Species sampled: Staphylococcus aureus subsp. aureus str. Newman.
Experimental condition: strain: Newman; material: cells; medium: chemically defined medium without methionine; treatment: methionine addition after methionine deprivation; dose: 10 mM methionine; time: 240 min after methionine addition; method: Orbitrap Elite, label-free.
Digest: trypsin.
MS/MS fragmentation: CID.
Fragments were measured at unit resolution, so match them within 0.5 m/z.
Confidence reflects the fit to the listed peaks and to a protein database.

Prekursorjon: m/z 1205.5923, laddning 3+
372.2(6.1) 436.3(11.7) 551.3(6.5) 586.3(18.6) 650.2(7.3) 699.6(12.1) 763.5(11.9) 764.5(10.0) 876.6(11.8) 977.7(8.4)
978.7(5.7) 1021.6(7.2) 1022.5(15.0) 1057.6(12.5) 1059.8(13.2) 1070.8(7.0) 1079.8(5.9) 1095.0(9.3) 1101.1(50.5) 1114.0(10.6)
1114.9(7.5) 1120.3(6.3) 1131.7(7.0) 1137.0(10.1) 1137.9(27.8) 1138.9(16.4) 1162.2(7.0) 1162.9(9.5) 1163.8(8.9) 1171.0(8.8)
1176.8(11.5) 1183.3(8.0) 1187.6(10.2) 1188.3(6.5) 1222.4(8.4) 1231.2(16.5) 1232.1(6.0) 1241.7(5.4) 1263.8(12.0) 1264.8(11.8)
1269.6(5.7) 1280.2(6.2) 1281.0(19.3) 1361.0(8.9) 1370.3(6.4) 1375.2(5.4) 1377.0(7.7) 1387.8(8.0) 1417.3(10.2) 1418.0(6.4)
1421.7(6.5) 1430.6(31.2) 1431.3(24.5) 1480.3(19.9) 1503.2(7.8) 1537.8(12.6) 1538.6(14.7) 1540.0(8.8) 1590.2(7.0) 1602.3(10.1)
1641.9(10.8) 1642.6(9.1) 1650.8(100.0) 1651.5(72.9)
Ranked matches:
- VSQPEDVSNVVSFLAGKDSDYITGQ(deam)TIIVDGGM(ox)R (weak, 40%)
Measured neutral mass: 3613.755 Da
Fragment annotation:
436.3: y4
551.3: y5
763.5: y7
876.6: y8
977.7: y9
978.7: y9 isotope
1057.6: y20++
1101.1: y31+++
1114.0: y21++
1187.6: y22++
1222.4: y23-H2O++
1231.2: y23++
1241.7: b12
1281.0: y24++
1370.3: b26++
1430.6: y27++
1480.3: y28++
1537.8: y29++
1602.3: y30++
1641.9: y31-H2O++
1650.8: y31++